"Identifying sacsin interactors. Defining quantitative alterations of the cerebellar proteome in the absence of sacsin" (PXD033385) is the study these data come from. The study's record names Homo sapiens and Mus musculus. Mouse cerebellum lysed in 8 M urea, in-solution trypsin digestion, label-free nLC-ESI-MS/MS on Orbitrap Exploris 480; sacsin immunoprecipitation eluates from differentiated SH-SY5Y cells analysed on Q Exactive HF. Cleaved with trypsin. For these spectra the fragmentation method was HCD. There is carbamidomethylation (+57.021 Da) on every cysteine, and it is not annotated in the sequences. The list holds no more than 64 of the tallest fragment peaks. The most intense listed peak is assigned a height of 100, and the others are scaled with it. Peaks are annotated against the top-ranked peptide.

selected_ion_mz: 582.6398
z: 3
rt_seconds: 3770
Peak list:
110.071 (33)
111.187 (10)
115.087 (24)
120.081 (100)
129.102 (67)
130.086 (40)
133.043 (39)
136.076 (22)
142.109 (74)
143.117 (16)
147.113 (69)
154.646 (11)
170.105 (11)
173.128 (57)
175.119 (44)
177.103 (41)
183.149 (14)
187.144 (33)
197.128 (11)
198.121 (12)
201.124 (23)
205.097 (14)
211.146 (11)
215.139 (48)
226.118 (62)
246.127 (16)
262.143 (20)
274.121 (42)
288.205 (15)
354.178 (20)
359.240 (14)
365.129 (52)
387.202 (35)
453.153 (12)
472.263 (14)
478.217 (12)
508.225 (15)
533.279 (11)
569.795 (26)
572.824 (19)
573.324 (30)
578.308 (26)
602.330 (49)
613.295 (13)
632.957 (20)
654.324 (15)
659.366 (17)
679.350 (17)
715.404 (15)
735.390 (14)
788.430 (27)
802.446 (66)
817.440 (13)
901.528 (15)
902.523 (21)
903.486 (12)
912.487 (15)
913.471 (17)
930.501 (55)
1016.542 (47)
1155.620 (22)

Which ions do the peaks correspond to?
- y(1), 175.119
- y(2), 288.205
- y(3), 359.240
- y(5), 602.330
- y(6), 715.404
- y(7), 802.446
- y(8), 930.501
- y(10), 1155.620
- y(10)²⁺, 578.308
- b(2), 205.097
- b(3), 365.129
- b(4), 478.217
- y(8)-H2O, 912.487
- y(8)-NH3, 913.471
- y(10)-NH3²⁺, 569.795
- a(2), 177.103
- internal PQQ, 354.178
- imm. F, 120.081
- imm. C(cam), 133.043

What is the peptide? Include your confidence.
{"GFCLIPQQSINEAIR": "99%"}

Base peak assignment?
The annotation at m/z 120.081 is imm. F, which stands for the immonium ion of phenylalanine.

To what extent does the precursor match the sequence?
The theoretical m/z is 582.6383, which gives an error of +2.6 ppm.

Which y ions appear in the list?
y1, y2, y3, y5, y6, y7, y8 and y10.

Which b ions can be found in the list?
b2, b3 and b4.